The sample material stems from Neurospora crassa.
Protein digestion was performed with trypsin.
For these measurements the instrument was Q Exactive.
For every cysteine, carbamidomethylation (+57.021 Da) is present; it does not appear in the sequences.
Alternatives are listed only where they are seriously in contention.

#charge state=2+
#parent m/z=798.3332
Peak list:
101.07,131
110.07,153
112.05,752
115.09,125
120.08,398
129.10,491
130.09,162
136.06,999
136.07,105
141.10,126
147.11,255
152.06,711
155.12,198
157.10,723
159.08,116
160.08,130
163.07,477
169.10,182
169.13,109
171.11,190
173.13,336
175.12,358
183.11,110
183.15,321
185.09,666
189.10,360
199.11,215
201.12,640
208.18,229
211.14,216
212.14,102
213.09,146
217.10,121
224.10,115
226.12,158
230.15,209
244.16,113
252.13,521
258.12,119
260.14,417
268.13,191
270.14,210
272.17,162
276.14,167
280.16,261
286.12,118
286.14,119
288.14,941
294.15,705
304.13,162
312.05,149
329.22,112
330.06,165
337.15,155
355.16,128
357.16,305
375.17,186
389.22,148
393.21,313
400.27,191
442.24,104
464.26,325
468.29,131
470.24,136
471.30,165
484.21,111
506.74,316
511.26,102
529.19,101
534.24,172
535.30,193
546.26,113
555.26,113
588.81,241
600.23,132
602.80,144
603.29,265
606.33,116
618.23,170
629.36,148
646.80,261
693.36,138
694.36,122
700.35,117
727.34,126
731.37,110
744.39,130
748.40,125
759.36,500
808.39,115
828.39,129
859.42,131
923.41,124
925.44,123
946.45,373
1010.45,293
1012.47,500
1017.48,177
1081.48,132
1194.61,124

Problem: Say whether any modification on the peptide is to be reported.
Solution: Yes, the peptide bears phosphorylation on S3 and oxidation on M14.

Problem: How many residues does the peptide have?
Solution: The peptide is 15 residues long.

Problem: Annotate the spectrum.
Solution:
ion	m/z
y1 +K	147.11
y2 +M[Oxidation]	294.15
y3 +V	393.21
y4 +A	464.26
y6 +AA	606.33
y7 +S	693.36
y8 +D	808.39
y9 +D	923.41
y10 +S	1010.45
y11 +A	1081.48
b2 +LS	201.12
y1-H2O	129.10
y1-NH3	130.09
y2-CH4SO	230.15
y2-H2O	276.14
y3-CH4SO	329.22
y7-CH4SO	629.36
y8-CH4SO	744.39
y10-CH4SO	946.45
y11-CH4SO	1017.48
b2-H2O	183.11
b3-H3PO4	270.14
a2	173.13
imm. F	120.08

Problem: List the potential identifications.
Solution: LSS[Phospho]FASDDSAAAVM[Oxidation]K (highly likely, 85%); LS[Phospho]SFASDDSAAAVM[Oxidation]K (less likely, 10%)
These differ only in where the modification sits.